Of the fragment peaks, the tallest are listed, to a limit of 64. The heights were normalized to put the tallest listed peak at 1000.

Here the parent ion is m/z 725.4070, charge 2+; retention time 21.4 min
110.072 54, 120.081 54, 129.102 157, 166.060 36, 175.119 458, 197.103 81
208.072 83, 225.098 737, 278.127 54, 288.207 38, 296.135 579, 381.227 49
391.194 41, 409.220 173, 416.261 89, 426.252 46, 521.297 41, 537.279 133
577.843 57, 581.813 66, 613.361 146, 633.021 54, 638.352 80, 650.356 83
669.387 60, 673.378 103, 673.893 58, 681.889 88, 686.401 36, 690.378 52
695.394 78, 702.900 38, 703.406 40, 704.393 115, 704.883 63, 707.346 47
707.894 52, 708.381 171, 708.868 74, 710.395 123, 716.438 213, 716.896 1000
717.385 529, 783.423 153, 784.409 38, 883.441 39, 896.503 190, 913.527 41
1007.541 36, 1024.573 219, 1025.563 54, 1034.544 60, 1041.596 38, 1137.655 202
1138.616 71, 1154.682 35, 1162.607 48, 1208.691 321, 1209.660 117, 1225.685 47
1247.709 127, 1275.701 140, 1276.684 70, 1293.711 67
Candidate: SHALQLNNRQIR
Conf.: high
Mods: none; Elemental formula: C60H104N24O18; Error: +2.3 ppm; Intensity explained: 67%; Bonds covered: 10 of 11; Order not fixed by the main ion series: N8-R9
Annotation: 175.119: y1; 288.207: y2; 416.261: y3; 686.401: y5; 913.527: y7; 1041.596: y8; 521.297: y8^2+; 1154.682: y9; 577.843: y9^2+; 613.361: y10^2+; 681.889: y11^2+; 225.098: b2; 296.135: b3; 409.220: b4; 537.279: b5; 650.356: b6; 1034.544: b9; 1162.607: b10; 581.813: b10^2+; 1275.701: b11; 638.352: b11^2+; 669.387: y5-17; 783.423: y6-17; 896.503: y7-17; 1024.573: y8-17; 1137.655: y9-17; 1208.691: y10-17; 673.378: y11-17^2+; 278.127: b3-18; 197.103: a2; 381.227: a4; 716.896: precursor-17^2+; 110.072: immonium H

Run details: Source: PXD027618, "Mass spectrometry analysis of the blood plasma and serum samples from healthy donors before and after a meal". Sample from Homo sapiens. Experimental condition: material: blood serum; clinical group: healthy; extract: endogenous peptides (below 10 kDa ultrafiltrate, C18 desalted). The peptides under study were measured in the absence of a protease digestion step. Data were collected on Q Exactive HF.